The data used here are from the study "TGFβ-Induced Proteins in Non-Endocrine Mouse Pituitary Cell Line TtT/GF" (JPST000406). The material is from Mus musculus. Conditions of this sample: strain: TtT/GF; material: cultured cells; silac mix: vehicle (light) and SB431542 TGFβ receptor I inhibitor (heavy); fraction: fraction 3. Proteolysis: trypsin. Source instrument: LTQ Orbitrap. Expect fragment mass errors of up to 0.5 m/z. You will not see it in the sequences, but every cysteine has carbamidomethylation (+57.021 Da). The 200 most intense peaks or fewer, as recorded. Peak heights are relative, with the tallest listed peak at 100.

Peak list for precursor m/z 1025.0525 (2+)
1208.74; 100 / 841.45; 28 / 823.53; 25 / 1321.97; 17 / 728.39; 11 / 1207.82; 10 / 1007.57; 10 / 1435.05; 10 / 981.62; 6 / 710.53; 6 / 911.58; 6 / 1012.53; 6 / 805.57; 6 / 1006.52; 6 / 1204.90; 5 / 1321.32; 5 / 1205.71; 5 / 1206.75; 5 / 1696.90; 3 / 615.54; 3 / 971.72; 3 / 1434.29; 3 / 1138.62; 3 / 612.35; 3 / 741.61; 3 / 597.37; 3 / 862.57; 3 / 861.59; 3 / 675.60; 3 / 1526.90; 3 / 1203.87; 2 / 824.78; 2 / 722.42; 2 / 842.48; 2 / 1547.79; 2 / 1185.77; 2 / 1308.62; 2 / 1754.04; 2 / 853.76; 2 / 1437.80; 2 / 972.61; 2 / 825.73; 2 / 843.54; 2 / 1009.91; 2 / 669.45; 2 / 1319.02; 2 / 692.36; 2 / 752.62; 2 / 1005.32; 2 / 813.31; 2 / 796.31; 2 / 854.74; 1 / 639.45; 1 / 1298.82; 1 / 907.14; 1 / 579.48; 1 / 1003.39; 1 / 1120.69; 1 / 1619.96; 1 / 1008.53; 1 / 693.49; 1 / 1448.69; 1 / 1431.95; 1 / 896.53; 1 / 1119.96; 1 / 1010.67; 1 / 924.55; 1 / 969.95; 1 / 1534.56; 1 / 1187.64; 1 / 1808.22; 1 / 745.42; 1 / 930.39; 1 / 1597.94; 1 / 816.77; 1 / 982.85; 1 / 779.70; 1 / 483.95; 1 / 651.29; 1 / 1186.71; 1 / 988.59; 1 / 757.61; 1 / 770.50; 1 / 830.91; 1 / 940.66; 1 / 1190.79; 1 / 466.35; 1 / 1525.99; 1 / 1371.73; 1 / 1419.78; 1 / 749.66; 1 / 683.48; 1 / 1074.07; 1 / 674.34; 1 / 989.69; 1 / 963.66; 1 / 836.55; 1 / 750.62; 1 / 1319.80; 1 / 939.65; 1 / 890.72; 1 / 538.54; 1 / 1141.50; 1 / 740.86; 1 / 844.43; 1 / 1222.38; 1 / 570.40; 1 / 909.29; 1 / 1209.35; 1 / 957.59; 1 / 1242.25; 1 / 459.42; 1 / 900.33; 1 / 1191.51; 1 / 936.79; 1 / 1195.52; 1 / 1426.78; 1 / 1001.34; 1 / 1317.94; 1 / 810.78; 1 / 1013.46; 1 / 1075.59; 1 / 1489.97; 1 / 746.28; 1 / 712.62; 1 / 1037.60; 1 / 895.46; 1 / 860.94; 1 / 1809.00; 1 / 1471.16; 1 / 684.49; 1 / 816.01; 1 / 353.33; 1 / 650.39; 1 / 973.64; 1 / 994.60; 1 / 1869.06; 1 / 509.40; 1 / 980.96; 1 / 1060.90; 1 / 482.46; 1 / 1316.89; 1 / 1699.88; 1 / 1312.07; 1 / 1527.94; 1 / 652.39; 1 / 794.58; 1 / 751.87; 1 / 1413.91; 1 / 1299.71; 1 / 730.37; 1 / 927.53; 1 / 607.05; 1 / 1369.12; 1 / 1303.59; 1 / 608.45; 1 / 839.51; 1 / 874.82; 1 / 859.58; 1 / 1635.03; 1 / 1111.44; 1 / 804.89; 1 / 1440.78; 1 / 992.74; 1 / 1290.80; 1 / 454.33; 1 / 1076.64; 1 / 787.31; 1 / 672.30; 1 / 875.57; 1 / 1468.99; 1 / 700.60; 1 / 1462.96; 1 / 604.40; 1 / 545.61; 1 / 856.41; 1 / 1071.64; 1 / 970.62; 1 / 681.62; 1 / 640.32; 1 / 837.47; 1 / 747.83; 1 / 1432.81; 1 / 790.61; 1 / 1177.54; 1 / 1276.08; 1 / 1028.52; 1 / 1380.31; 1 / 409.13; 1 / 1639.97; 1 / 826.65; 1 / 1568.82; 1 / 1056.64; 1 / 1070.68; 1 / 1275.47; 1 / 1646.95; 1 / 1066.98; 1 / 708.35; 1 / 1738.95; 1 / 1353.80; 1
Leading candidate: ATSELILLPVTGLECVGDR[Label:13C(6)]
Chance of being right: 99%
Close rivals: none close
PTMs: a heavy SILAC label on R19
Theoretical neutral mass: 2048.0919 Da
Precursor mass error: -0.7 ppm
Source protein: tRNA (34-2'-O)-methyltransferase regulator WDR6 (Wdr6, Q99ME2)
Residues: 12-30
Annotation: 597.37 b6-18, 612.35 y5, 615.54 b6, 710.53 b7-18, 728.39 b7, 741.61 y6, 823.53 b8-18, 841.45 b8, 842.48 b8 iso1, 911.58 y8, 1012.53 y9, 1013.46 y9 iso1, 1138.62 b11, 1208.74 y11, 1308.62 b13, 1321.97 y12, 1435.05 y13, 1547.79 y14, 1696.90 b16, 1754.04 b17